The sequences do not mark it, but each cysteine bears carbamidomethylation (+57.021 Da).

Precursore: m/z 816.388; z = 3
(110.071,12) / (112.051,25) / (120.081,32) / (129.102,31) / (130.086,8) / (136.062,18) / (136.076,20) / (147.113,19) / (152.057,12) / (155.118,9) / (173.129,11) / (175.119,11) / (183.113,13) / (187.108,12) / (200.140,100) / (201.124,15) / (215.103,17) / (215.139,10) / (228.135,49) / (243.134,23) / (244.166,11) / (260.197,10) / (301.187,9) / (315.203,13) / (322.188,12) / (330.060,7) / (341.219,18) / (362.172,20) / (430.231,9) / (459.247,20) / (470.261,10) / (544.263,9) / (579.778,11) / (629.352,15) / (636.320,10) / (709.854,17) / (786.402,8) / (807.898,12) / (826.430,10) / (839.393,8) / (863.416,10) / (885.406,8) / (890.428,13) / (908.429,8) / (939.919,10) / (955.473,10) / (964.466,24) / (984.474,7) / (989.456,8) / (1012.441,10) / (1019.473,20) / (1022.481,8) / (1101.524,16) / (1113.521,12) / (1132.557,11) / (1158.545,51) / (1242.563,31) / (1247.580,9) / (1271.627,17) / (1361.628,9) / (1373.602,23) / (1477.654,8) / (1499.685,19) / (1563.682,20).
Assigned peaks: [(175.119, "y1"), (322.188, "y2"), (459.247, "y3"), (629.352, "y5"), (890.428, "y7"), (1019.473, "y8"), (1132.557, "y9"), (1247.580, "y10"), (1361.628, "y11"), (1563.682, "y13"), (939.919, "y16^2"), (989.456, "y17^2"), (228.135, "b2"), (341.219, "b3"), (470.261, "b4"), (826.430, "y7-CH4SO"), (955.473, "y8-CH4SO"), (1499.685, "y13-CH4SO"), (1158.545, "y20-NH3^2"), (200.140, "a2"), (173.129, "int IS-CO"), (183.113, "int IS-H2O"), (187.108, "int VS"), (201.124, "int IS"), (215.139, "int IE-CO"), (243.134, "int IE"), (110.071, "imm(H)"), (120.081, "imm(F)")]
ID: NIIEVSDISDNDIENM[Oxidation]GLHFR
ID confidence: firm
PTMs: oxidation on M16
Elemental formula: C103H163N29O38S
Calculated mass: 2446.1435 Da
Backbone bonds with an ion: 14 of 20
Observed mass: 2446.142 Da
Order not fixed by the main ion series: N1-I2, S6-I8, S9-D10, N15-M16, G17-L18

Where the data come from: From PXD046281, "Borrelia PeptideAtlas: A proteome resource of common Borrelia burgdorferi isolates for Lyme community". The analysed material came from Borreliella burgdorferi. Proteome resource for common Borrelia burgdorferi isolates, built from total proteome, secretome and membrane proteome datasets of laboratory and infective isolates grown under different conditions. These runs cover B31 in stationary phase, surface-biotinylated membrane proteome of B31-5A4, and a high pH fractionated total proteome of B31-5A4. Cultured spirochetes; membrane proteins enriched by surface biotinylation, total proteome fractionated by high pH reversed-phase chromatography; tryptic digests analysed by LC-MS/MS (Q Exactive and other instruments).